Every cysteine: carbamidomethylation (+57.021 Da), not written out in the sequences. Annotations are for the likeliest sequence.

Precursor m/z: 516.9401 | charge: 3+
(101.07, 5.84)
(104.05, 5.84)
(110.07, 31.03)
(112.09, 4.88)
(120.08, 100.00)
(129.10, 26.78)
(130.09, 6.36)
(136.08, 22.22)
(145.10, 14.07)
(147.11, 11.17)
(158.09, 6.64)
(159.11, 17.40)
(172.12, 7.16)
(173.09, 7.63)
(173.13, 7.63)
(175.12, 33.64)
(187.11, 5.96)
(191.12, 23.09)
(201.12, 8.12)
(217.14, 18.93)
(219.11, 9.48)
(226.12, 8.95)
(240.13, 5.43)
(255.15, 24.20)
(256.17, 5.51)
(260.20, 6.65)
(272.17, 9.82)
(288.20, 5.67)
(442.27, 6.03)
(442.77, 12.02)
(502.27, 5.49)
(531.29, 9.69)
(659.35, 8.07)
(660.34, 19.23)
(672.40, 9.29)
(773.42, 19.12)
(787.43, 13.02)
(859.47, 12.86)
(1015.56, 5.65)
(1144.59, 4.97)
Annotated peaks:
mz,ion
175.12,y(1) +R
531.29,y(4) +NLE
660.34,y(5) +E
773.42,y(6) +L
1015.56,y(8) +NK
219.11,b(2) +FA
158.09,y(1)-NH3
191.12,a(2)
159.11,internal SV-CO
187.11,internal SV
112.09,immonium R-NH3
120.08,immonium F
Match: FASVENKLENLER
Confidence: confident, 99%
Mods: none
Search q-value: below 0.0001
From protein: L-type lectin-like domain-containing protein (NCU00162, Q7RXP6)
Taxon: Neurospora crassa
Residues whose order the peaks leave open: F1-A2, S3-E5, N6-K7, N10-E12

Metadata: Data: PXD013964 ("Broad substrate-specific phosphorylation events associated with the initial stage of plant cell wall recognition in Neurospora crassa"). Sample: Neurospora crassa. Sample details: strain: FGSC 2489; genotype: wild type; medium: Vogel's salts, pre-grown on 2% sucrose; treatment: D-xylose; dose: 2 mM; time: 2 minute. Protein cleavage by trypsin. Tandem mass spectra were obtained on Q Exactive.